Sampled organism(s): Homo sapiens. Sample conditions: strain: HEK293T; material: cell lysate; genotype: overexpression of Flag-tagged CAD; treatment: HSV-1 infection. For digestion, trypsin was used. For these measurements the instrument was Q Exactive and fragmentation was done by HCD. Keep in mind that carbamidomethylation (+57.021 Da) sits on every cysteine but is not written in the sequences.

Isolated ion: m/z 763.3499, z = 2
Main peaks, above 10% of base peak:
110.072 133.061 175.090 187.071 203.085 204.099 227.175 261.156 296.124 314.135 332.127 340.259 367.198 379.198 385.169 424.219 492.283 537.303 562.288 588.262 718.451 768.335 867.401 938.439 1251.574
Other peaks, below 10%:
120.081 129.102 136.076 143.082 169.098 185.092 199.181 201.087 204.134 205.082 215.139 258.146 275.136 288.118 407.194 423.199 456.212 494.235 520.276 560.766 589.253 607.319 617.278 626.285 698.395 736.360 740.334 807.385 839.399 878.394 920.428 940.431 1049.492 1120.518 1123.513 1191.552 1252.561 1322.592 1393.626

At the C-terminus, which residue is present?
Asparagine (N)

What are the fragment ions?
y1 (133.061), y2 (204.099), y3 (275.136), y6 (588.262), b2 (203.085), b3 (332.127), b7 (768.335), b8 (867.401), b9 (938.439), b12 (1251.574), b12^2 (626.285), b13 (1322.592), b14 (1393.626), y2-NH3 (187.071), y9-NH3 (878.394), b9-H2O (920.428), b12-H2O^2 (617.278), a2 (175.090), internal SEA (288.118), internal PSE-H2O (296.124), internal PSE (314.135), internal APSE (385.169), internal GEHV (423.199), internal PSEAA (456.212), imm(H) (110.072)

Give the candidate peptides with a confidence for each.
  MAEIGEHVAPSEAAN 0.99

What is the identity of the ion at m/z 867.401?
At m/z 867.401: b8, corresponding to the first 8 residues (MAEIGEHV), charge 1+.

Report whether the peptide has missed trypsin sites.
It has none.

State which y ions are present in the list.
y1, y2, y3 and y6.

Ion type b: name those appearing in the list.
b2, b3, b7, b8, b9, b12, b13 and b14.